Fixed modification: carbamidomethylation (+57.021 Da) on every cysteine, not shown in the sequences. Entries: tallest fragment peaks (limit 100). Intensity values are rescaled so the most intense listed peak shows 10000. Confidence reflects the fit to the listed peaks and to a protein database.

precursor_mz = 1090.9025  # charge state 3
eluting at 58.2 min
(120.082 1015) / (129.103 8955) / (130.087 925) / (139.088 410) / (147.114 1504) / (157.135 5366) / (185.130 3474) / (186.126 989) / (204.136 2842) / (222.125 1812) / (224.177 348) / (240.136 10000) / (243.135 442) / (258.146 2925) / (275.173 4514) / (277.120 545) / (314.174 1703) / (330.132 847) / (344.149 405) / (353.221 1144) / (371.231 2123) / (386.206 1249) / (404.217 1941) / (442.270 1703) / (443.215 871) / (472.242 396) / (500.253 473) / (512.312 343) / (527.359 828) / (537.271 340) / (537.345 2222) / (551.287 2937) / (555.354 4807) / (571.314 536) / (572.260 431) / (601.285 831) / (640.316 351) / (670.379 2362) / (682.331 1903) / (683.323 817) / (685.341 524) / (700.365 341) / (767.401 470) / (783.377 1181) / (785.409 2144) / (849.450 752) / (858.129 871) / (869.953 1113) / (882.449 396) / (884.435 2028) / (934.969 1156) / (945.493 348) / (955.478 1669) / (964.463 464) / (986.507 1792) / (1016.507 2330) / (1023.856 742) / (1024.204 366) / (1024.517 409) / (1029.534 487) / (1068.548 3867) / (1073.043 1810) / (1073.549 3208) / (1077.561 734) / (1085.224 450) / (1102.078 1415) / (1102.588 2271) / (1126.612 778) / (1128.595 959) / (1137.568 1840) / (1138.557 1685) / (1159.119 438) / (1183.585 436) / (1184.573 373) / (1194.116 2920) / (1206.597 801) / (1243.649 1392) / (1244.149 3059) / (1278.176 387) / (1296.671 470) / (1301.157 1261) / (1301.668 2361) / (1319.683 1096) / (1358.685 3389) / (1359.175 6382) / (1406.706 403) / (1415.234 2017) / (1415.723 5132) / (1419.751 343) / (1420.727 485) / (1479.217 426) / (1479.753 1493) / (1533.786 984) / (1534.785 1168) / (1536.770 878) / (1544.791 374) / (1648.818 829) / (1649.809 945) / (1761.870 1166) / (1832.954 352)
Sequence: AIEKIDDVLELYMGIRDIDLATTMFEAGK
Probability correct: 0.99
Calculated mass: 3269.6564 Da
Explained intensity: 67%
Bonds covered: 22 of 28
From protein: PDZ domain-containing protein GIPC2 (GIPC2, Q8TF65)
Location: 246-274
Neutral mass: 3269.686 Da
Order not shown by the fragments: A1-I2, V8-L9, G14-D17, L20-A21
Identified fragments:
120.082,imm F
129.103,y1-H2O
130.087,y1-NH3
147.114,y1
157.135,a2
185.130,b2
186.126,y2-H2O
204.136,y2
243.135,IE internal
258.146,y3-NH3
275.173,y3
277.120,FE internal
314.174,b3
330.132,DDV internal
344.149,IDD internal
353.221,IEK-H2O internal
371.231,IEK internal
386.206,y4-H2O
404.217,y4
442.270,b4
443.215,IDDV internal
472.242,KIDD internal
500.253,RDID internal
527.359,a5
537.345,b5-H2O
551.287,y5
555.354,b5
640.316,y12-NH3++
670.379,b6
682.331,y6
767.401,b13++
783.377,y7
785.409,b7
884.435,y8
934.969,y17++
986.507,y26+++
1016.507,y18++
1068.548,y10
1073.043,y19++
1073.549,y19++ 13C
1085.224,precursor-NH3+++
1102.078,b19++
1102.588,b19++ 13C
1126.612,b10
1137.568,y20++
1183.585,y11
1243.649,y22++
1244.149,y22++ 13C
1296.671,y12
1301.157,y23++
1301.668,y23++ 13C
1358.685,y24++
1406.706,y25-NH3++
1415.234,y25++
1533.786,b13
1534.785,y27-H2O++

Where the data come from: The biological material was derived from Homo sapiens. Enzyme used for proteolysis: trypsin. Fragmentation was done with HCD.